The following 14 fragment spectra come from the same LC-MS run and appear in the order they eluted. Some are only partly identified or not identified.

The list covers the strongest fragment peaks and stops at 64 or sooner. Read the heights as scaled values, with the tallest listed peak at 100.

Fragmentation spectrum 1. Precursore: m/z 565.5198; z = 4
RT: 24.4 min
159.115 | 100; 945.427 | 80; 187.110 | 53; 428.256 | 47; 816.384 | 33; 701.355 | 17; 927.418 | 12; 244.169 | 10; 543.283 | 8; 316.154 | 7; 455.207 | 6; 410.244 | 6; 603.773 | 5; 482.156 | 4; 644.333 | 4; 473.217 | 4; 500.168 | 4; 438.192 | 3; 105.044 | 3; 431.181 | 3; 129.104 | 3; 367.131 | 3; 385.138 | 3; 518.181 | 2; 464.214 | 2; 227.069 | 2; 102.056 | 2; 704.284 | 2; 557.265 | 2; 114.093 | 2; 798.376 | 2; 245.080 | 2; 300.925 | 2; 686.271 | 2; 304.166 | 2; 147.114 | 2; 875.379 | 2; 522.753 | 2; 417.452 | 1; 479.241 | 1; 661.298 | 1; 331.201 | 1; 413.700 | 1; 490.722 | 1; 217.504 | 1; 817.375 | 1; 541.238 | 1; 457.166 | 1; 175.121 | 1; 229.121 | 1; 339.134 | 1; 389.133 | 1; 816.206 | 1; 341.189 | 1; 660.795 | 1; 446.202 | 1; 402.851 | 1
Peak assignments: 603.773 (y11++) | 464.214 (y4+) | 102.056 (immonium E) | 661.298 (y12++ iso1) | 413.700 (b8++) | 490.722 (y9++) | 541.238 (b5-NH3+) | 175.121 (y1+) | 660.795 (y12++) | 446.202 (y4-H2O+) | 402.851 (y11+++)
Leading candidate: KSNNNPNGLNPEDN(+0.98)GKTDSSR (65%) / something unlisted (35%)
Neutral mass: 2258.050 Da

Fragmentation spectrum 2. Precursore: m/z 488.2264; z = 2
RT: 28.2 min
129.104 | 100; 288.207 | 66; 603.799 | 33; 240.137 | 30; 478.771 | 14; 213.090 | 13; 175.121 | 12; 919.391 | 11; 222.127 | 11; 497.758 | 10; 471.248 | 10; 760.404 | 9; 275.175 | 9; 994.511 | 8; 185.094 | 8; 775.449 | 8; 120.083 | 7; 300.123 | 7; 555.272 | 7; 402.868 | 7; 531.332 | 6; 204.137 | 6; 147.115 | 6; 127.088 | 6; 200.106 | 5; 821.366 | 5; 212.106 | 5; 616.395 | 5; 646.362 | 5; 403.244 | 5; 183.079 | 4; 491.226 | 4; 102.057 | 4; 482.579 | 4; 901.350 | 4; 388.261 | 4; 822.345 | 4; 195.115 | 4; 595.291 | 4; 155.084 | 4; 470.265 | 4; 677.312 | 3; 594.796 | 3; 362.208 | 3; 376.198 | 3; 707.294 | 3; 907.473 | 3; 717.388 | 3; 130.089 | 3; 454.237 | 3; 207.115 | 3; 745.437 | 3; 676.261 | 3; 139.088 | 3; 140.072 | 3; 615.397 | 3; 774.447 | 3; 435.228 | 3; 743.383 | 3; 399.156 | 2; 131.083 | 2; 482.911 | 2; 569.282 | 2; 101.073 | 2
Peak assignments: 175.121 (y1+) | 127.088 (a2+) | 821.366 (y7+) | 212.106 (b3+) | 491.226 (y4+) | 155.084 (b2+) | 677.312 (y5+) | 376.198 (y3+)
Leading candidate: GPGSWN(+0.98)SNR (75%) / something unlisted (25%)
Neutral mass: 974.438 Da

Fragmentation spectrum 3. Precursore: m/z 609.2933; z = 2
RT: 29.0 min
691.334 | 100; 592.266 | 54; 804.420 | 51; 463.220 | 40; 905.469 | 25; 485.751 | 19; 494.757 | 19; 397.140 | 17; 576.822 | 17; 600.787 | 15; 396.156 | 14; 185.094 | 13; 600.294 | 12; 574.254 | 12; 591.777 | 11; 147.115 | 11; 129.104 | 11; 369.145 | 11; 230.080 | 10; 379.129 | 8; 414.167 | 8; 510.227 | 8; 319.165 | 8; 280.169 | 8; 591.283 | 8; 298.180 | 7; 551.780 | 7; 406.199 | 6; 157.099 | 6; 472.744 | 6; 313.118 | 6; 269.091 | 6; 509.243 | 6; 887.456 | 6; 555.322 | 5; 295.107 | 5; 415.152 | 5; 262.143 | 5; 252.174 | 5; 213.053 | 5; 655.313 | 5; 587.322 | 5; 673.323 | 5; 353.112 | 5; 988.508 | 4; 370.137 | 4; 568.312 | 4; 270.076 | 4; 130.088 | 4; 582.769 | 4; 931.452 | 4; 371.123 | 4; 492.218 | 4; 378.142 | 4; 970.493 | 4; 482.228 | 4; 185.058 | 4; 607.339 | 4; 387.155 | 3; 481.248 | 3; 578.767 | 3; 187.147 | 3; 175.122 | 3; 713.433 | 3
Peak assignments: 691.334 (y7+) | 592.266 (y6+) | 804.420 (y8+) | 463.220 (y5+) | 905.469 (y9+) | 485.751 (y10-H2O++) | 494.757 (y10++) | 397.140 (b4-NH3+) | 600.787 (precursor-NH3++) | 396.156 (b4-H2O+) | 185.094 (int. T(-18.01)T) | 600.294 (precursor-H2O++) | 574.254 (y6-H2O+) | 147.115 (y1+) | 129.104 (y1-H2O+) | 230.080 (b2+) | 414.167 (b4+) | 510.227 (b5-NH3+) | 319.165 (y3+) | 280.169 (int. T(-18.01)TI-H2O) | 298.180 (int. T(-18.01)TI) | 551.780 (y11++) | 406.199 (y4+) | 157.099 (int. T(-18.01)T-CO) | 313.118 (b3+) | 509.243 (b5-H2O+) | 887.456 (y9-H2O+) | 295.107 (b3-H2O+) | 262.143 (y2+) | 213.053 (b2-NH3+) | 673.323 (y7-H2O+) | 988.508 (y10+) | 130.088 (y1-NH3+) | 970.493 (y10-H2O+)
Leading candidate: DNT(-18.01)TIVEGSGDK (90%)
Calculated mass: 1216.5572 Da
Neutral mass: 1216.572 Da
Order not fixed by the main ion series: none

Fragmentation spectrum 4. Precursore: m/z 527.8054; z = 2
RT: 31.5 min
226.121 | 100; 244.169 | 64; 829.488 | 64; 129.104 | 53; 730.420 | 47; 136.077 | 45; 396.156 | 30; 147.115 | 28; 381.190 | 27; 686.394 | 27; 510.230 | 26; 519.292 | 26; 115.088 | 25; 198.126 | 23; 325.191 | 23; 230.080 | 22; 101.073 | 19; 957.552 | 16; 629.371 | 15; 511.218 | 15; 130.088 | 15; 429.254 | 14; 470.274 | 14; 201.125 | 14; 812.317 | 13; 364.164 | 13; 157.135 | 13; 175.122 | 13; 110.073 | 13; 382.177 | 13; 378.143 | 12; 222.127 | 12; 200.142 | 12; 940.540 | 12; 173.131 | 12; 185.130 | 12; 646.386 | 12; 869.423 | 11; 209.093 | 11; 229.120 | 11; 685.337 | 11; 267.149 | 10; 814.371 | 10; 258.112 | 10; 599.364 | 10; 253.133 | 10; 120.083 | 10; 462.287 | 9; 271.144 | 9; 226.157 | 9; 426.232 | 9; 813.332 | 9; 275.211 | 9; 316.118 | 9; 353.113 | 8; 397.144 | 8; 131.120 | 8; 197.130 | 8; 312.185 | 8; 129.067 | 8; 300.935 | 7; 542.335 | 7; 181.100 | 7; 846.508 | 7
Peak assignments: 226.121 (b2+) | 244.169 (y2+) | 829.488 (y8+) | 129.104 (y1-H2O+) | 730.420 (y7+) | 147.115 (y1+) | 519.292 (precursor-NH3++) | 198.126 (a2+) | 325.191 (b3+) | 101.073 (immonium Q) | 957.552 (y9+) | 629.371 (y6+) | 130.088 (y1-NH3+) | 429.254 (y4+) | 470.274 (y9-H2O++) | 209.093 (b2-NH3+) | 226.157 (y2-H2O+) | 542.335 (y5+)
Leading candidate: PQVTSIGQPK (99%)
Calculated mass: 1053.5819 Da
Neutral mass: 1053.596 Da
Order not fixed by the main ion series: G7-Q8

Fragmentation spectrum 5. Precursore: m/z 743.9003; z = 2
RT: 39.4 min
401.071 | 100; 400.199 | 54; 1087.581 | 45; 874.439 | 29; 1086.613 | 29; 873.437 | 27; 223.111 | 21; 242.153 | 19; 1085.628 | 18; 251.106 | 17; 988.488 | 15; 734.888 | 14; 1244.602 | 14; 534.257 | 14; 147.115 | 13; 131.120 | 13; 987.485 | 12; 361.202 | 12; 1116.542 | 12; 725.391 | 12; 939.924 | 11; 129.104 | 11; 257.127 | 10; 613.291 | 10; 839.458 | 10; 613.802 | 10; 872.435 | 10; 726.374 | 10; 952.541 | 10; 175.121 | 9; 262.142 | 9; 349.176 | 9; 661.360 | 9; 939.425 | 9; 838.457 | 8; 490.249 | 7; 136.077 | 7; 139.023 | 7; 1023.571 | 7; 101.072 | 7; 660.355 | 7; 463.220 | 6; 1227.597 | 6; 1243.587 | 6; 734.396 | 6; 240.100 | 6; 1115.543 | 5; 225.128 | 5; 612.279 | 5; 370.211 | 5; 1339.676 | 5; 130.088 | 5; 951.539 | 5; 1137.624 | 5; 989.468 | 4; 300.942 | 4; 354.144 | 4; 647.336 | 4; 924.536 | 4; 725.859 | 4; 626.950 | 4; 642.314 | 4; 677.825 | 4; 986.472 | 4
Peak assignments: 400.199 (b4+) | 534.257 (y5+) | 147.115 (y1+) | 129.104 (y1-H2O+) | 839.458 (b8+ iso1) | 952.541 (b9+ iso1) | 262.142 (y2+) | 349.176 (y3+) | 838.457 (b8+) | 463.220 (y4+) | 612.279 (b6+) | 130.088 (y1-NH3+) | 951.539 (b9+) | 647.336 (y6+)
Leading candidate: RAGDPDILIANSDK via the M+2 peak (99%)
Calculated mass: 1483.7631 Da
Neutral mass: 1485.786 Da (M+2 peak)
Order not fixed by the main ion series: R1-D4, P5-D6

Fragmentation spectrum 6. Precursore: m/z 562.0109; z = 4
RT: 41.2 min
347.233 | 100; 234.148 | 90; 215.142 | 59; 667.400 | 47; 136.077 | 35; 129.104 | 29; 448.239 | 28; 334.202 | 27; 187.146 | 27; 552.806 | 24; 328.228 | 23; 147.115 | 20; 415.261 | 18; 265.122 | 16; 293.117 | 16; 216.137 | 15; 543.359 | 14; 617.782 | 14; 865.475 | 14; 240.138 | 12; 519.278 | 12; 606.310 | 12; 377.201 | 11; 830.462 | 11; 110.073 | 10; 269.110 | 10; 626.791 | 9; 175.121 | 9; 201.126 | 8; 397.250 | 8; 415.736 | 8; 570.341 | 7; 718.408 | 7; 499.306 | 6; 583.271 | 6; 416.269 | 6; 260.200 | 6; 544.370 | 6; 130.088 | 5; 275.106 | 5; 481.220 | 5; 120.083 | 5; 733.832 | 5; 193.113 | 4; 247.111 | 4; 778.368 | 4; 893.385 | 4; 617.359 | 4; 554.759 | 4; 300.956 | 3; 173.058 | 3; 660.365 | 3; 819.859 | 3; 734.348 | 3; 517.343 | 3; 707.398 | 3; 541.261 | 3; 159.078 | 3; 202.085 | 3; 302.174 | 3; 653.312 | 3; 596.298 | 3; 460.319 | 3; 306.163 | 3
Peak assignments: 448.239 (y4+) | 617.782 (b12-H2O++) | 519.278 (y5+) | 606.310 (y6+) | 377.201 (y3+) | 110.073 (immonium H) | 269.110 (b2+) | 626.791 (b12++) | 175.121 (y1+) | 583.271 (b11++) | 481.220 (b9++) | 120.083 (immonium F) | 733.832 (b14++) | 778.368 (y8+) | 893.385 (y9+) | 554.759 (b10++) | 819.859 (b16++) | 653.312 (b6+) | 596.298 (b5+) | 306.163 (y2+)
Leading candidate: HMLVDGHGNFGSVDGDSAAAMR via the M+1 peak (99%)
Calculated mass: 2242.9848 Da
Neutral mass: 2244.014 Da (M+1 peak)
Order not fixed by the main ion series: H1-M2, L3-D5, H7-N9, G15-D16

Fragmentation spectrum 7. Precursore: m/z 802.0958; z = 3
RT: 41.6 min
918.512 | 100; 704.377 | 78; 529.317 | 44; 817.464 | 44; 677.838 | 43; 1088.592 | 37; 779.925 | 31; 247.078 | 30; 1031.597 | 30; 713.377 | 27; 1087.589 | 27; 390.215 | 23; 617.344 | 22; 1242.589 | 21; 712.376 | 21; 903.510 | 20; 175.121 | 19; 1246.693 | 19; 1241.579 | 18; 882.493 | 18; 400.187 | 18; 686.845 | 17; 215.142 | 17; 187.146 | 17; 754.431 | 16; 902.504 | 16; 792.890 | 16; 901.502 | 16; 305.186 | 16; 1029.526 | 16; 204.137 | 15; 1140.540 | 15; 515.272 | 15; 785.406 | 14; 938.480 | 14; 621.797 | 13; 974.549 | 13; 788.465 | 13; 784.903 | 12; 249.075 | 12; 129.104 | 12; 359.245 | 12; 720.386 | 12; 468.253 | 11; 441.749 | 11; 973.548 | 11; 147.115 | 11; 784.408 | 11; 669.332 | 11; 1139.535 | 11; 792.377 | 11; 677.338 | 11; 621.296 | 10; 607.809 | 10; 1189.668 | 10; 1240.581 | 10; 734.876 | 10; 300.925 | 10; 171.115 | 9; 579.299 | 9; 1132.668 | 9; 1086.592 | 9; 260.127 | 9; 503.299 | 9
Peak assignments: 918.512 (y9+) | 704.377 (y7+) | 529.317 (b5+) | 817.464 (y8+) | 677.838 (b13-H2O++) | 1031.597 (y10+) | 390.215 (y4+) | 617.344 (y6+) | 175.121 (y1+) | 1246.693 (y13+) | 882.493 (b8+) | 686.845 (b13++) | 215.142 (int. TI) | 187.146 (int. TI-CO) | 754.431 (b7+) | 1029.526 (b9+) | 515.272 (b9++) | 785.406 (b15-H2O++ iso1) | 784.903 (b15-H2O++) | 441.749 (b8++) | 607.809 (b11++) | 1189.668 (y12+) | 734.876 (b14-NH3++) | 171.115 (int. LG) | 579.299 (b10++) | 260.127 (b3+) | 503.299 (y5+)
Leading candidate: TGTIRPQQM(+15.99)QGGTITISNLGSAR via the M+1 peak (99%)
Calculated mass: 2402.2336 Da
Neutral mass: 2403.266 Da (M+1 peak)
Order not fixed by the main ion series: T1-T3, I4-R5, P6-Q7, G12-T13, G20-A22

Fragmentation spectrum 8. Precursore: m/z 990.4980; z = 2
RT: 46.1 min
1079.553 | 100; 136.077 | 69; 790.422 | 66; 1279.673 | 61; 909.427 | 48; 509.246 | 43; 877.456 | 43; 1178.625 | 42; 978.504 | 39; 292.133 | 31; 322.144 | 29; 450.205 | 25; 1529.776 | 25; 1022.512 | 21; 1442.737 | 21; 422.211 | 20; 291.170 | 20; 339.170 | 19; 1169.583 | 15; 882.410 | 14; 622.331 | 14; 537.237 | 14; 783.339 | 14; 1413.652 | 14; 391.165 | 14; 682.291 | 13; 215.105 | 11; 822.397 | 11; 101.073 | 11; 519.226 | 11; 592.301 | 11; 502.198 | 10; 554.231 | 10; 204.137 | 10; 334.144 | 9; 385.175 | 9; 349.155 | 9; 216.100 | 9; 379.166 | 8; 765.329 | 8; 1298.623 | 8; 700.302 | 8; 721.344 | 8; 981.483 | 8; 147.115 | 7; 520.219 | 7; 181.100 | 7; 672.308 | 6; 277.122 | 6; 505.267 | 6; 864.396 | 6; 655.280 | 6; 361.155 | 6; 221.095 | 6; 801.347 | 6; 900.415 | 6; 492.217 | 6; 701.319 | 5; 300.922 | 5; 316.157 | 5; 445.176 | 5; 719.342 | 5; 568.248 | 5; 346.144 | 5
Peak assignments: 1079.553 (y11+) | 136.077 (immonium Y) | 790.422 (y8+) | 1279.673 (y13+) | 509.246 (y5+) | 877.456 (y9+) | 1178.625 (y12+) | 978.504 (y10+) | 292.133 (int. YQ) | 322.144 (b3+) | 450.205 (b4+) | 1529.776 (y15+) | 1442.737 (y14+) | 422.211 (y4+) | 291.170 (y3+) | 882.410 (b8-H2O+) | 622.331 (y6+) | 537.237 (b5+) | 783.339 (b7-H2O+) | 682.291 (b6-H2O+) | 101.073 (immonium Q) | 519.226 (b5-H2O+) | 204.137 (y2+) | 349.155 (int. GYQ) | 216.100 (int. QS) | 379.166 (int. YQS) | 700.302 (b6+) | 981.483 (precursor-NH3++) | 147.115 (y1+) | 672.308 (a6+) | 361.155 (int. YQS-H2O) | 221.095 (int. GY) | 801.347 (b7+) | 900.415 (b8+) | 492.217 (y5-NH3+)
Leading candidate: TGYQSYTVTTSPALSMSGK via the M+1 peak (90%)
Calculated mass: 1977.9354 Da
Neutral mass: 1978.981 Da (M+1 peak)
Order not fixed by the main ion series: T1-Y3, P12-A13

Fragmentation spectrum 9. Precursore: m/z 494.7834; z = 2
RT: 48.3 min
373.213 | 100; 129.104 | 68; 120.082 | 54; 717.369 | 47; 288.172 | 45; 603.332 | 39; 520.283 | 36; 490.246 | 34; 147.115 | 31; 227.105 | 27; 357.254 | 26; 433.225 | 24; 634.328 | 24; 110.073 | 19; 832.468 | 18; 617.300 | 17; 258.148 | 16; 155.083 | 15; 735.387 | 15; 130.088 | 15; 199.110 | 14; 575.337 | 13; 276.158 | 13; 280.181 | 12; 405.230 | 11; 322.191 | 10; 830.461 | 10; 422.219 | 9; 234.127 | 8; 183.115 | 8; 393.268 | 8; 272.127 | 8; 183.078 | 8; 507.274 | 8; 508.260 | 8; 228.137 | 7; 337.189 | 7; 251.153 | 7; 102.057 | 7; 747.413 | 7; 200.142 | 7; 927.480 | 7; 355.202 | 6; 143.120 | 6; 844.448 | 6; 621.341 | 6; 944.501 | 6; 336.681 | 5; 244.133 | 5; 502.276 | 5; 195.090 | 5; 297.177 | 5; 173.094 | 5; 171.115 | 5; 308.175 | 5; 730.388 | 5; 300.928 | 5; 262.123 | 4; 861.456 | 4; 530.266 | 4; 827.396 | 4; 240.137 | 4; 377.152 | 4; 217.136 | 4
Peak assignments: 129.104 (a1+) | 120.082 (immonium F) | 147.115 (y1+) | 357.254 (y3+) | 832.468 (y7+) | 130.088 (y1-NH3+) | 272.127 (b2+) | 244.133 (a2+)
Leading candidate: (+57.02)-VDFNVPIK (35%) / something unlisted (65%)
Neutral mass: 987.552 Da

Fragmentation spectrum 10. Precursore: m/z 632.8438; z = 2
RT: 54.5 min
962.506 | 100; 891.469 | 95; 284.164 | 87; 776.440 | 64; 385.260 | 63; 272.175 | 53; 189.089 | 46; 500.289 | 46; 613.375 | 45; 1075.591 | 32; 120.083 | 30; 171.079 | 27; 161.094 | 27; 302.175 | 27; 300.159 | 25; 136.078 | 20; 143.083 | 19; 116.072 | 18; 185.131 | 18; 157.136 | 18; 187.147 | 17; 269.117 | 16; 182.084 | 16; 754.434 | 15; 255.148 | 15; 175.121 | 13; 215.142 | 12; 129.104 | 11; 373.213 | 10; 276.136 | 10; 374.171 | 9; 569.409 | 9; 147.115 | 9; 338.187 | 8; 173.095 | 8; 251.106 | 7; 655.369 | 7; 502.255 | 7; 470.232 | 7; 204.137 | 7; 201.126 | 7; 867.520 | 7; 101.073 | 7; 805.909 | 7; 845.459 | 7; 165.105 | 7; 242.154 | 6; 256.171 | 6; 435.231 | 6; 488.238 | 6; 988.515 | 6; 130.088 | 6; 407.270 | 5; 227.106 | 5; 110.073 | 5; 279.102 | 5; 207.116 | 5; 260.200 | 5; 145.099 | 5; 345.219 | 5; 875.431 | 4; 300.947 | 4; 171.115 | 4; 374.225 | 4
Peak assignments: 962.506 (y8+) | 891.469 (y7+) | 284.164 (b3-H2O+) | 776.440 (y6+) | 385.260 (y3+) | 272.175 (y2+) | 189.089 (b2+) | 500.289 (y4+) | 613.375 (y5+) | 1075.591 (y9+) | 171.079 (b2-H2O+) | 161.094 (a2+) | 302.175 (b3+) | 300.159 (int. LAD) | 136.078 (immonium Y) | 185.131 (int. LA) | 157.136 (int. LA-CO) | 187.147 (int. TL-CO) | 255.148 (y2-NH3+) | 175.121 (y1+) | 215.142 (int. TL) | 373.213 (b4+) | 251.106 (int. DY-CO) | 470.232 (b5-H2O+) | 488.238 (b5+) | 279.102 (int. DY) | 345.219 (a4+)
Leading candidate: STLADYIDIPR via the M+1 peak (99%)
Calculated mass: 1262.6507 Da
Neutral mass: 1263.673 Da (M+1 peak)
Order not fixed by the main ion series: S1-T2

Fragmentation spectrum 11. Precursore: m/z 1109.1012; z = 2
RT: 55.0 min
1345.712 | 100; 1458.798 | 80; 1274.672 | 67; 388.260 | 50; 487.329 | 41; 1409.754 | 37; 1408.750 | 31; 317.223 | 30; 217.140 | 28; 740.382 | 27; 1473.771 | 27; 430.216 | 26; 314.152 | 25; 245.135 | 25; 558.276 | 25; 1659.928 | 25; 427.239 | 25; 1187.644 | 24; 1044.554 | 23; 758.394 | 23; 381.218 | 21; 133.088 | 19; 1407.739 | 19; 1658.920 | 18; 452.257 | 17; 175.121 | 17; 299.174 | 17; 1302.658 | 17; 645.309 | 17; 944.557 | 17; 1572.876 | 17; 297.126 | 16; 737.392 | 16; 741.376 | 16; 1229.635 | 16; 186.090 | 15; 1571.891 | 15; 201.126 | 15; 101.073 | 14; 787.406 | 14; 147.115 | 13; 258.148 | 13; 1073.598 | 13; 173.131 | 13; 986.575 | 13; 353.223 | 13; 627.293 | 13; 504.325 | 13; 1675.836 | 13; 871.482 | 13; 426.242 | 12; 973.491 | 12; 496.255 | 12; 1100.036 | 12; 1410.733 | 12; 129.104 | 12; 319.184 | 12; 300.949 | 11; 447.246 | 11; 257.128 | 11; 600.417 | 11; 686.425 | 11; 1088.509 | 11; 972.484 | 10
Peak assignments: 1345.712 (y13+) | 1458.798 (y14+) | 1274.672 (y12+) | 388.260 (y4+) | 487.329 (y5+) | 317.223 (y3+) | 217.140 (a2+) | 740.382 (b7-H2O+) | 430.216 (b4+) | 314.152 (int. GQQ) | 245.135 (b2+) | 558.276 (b5+) | 1659.928 (y16+ iso1) | 1187.644 (y11+) | 758.394 (b7+) | 1658.920 (y16+) | 299.174 (int. LGQ) | 645.309 (b6+) | 944.557 (y9+) | 741.376 (b7-NH3+) | 186.090 (int. GQ) | 1571.891 (y15+) | 201.126 (int. SI) | 101.073 (immonium Q) | 147.115 (y1+) | 1073.598 (y10+) | 173.131 (int. SI-CO) | 627.293 (b6-H2O+) | 871.482 (b8+) | 129.104 (y1-H2O+) | 257.128 (int. QQ) | 600.417 (y6+)
Leading candidate: MLGQQSIIASNESEQIVAGLK via the M+1 peak (99%)
Calculated mass: 2215.1518 Da
Neutral mass: 2216.188 Da (M+1 peak)
Order not fixed by the main ion series: M1-L2, G3-Q4, S13-Q15, G19-L20

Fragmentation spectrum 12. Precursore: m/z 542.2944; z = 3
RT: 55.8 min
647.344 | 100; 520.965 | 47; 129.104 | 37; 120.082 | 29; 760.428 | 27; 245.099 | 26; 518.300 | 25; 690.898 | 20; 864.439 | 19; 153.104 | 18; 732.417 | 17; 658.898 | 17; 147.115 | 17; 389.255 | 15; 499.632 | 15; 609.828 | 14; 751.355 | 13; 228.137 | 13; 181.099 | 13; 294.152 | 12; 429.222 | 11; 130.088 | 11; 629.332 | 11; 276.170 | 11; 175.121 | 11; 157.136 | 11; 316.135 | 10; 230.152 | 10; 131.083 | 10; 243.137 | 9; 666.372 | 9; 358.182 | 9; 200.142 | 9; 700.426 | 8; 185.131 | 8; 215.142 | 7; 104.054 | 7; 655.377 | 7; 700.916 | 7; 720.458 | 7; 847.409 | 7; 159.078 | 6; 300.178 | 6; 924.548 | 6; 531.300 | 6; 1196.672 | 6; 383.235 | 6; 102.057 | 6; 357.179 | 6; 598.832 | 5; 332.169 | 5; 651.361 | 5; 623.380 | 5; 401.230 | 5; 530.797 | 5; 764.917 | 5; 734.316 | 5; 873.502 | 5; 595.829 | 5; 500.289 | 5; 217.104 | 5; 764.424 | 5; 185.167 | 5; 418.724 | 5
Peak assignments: 647.344 (y5+) | 120.082 (immonium F) | 760.428 (y6+) | 518.300 (y4+) | 864.439 (b7+) | 389.255 (y3+) | 609.828 (y10-NH3++) | 751.355 (b6+) | 629.332 (y5-H2O+) | 276.170 (y2+) | 175.121 (y1+) | 104.054 (immonium M) | 847.409 (b7-NH3+) | 102.057 (immonium E) | 500.289 (y4-H2O+)
Leading candidate: MKETFNLIEEITR via the M+1 peak (98%)
Calculated mass: 1622.8338 Da
Neutral mass: 1623.861 Da (M+1 peak)
Order not fixed by the main ion series: M1-N6

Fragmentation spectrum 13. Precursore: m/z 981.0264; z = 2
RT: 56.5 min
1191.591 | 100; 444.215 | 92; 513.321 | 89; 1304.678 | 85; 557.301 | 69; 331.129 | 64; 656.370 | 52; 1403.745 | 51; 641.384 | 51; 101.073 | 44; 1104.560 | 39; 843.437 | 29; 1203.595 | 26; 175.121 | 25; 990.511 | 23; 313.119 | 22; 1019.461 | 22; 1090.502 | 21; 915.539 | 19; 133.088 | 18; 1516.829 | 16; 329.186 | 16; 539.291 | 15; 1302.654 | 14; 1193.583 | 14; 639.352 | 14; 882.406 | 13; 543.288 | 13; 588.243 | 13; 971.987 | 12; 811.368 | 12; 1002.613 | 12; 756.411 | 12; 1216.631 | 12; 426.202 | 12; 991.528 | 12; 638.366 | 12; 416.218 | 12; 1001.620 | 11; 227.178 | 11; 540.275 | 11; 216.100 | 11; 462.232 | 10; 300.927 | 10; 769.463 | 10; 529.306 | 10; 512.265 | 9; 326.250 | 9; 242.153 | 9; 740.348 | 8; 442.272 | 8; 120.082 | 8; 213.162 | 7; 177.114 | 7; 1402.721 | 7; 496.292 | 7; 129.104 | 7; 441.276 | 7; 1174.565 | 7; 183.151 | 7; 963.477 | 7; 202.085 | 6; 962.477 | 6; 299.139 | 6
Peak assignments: 1191.591 (y10+) | 444.215 (b4+) | 513.321 (y4+) | 1304.678 (y11+) | 557.301 (b5+) | 331.129 (b3+) | 656.370 (b6+) | 1403.745 (y12+) | 641.384 (y5+) | 101.073 (immonium Q) | 1104.560 (y9+) | 843.437 (y7+) | 175.121 (y1+) | 990.511 (y8+) | 313.119 (b3-H2O+) | 1516.829 (y13+) | 329.186 (int. SQL) | 539.291 (b5-H2O+) | 756.411 (y6+) | 426.202 (b4-H2O+) | 416.218 (a4+) | 227.178 (int. LL) | 540.275 (b5-NH3+) | 216.100 (int. SQ) | 769.463 (b7+) | 529.306 (a5+) | 326.250 (int. LLV) | 242.153 (int. QL) | 442.272 (int. SQLL) | 120.082 (immonium F) | 213.162 (int. LV) | 496.292 (y4-NH3+) | 1174.565 (y10-NH3+) | 202.085 (int. SN)
Leading candidate: DSQLLVISNFSDQPQIR via the M+1 peak (99%)
Calculated mass: 1959.0062 Da
Neutral mass: 1960.038 Da (M+1 peak)
Order not fixed by the main ion series: D1-Q3, P14-I16

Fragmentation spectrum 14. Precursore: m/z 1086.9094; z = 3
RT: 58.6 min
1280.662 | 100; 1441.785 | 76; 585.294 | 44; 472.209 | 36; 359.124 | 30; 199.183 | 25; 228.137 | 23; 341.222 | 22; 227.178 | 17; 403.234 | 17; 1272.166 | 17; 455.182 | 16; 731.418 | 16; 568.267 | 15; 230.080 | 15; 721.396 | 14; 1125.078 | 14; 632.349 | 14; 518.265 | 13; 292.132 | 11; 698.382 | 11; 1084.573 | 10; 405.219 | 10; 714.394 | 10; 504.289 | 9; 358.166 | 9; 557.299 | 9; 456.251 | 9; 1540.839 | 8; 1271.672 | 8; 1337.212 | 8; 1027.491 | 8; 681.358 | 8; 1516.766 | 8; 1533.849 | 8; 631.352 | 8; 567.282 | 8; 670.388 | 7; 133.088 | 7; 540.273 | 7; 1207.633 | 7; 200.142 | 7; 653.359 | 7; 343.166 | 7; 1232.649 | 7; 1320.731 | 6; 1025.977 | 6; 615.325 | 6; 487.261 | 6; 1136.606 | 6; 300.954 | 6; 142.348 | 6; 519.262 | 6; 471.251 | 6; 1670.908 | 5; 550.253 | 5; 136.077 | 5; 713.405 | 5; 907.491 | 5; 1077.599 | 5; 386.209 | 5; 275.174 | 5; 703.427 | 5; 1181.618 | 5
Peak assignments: 1280.662 (y24++) | 585.294 (b5+) | 472.209 (int. LNDE) | 359.124 (int. NDE) | 199.183 (a2+) | 228.137 (int. LN) | 341.222 (b3+) | 227.178 (b2+) | 403.234 (y4+) | 1272.166 (y24-NH3++) | 568.267 (b5-NH3+) | 230.080 (int. ND) | 1125.078 (y21++) | 518.265 (y5+) | 292.132 (int. QY) | 698.382 (b6+) | 405.219 (int. QYL) | 358.166 (int. DEI) | 557.299 (a5+) | 456.251 (b4+) | 1271.672 (y24-H2O++) | 1337.212 (y25++) | 681.358 (b6-NH3+) | 1533.849 (y15+) | 631.352 (y6+) | 567.282 (b5-H2O+) | 670.388 (a6+) | 1207.633 (y11+) | 200.142 (y2-H2O+) | 343.166 (int. LND) | 1320.731 (y12+) | 1136.606 (y10+) | 1670.908 (y16+) | 136.077 (immonium Y) | 907.491 (y8+) | 386.209 (y4-NH3+) | 275.174 (y3+) | 1181.618 (y22++)
Leading candidate: ILNDEIPTISVDNYHGGVLATQYLIDQGAK via the M+1 peak (99%)
Calculated mass: 3256.6616 Da
Neutral mass: 3257.706 Da (M+1 peak)
Order not fixed by the main ion series: P7-T8, S10-Y14, G16-V18, T21-Q22, Y23-L24, G28-K30

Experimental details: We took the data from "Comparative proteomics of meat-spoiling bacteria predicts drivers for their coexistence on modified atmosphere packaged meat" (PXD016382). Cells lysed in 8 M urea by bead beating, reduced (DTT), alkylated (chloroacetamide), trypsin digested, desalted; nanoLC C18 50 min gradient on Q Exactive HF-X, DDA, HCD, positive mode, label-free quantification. Conditions of this sample: material: bacterial cells; medium: meat simulation medium; time: exponential growth phase. The proteins underwent trypsin digestion. Note that the data were acquired on Q Exactive HF-X with HCD fragmentation.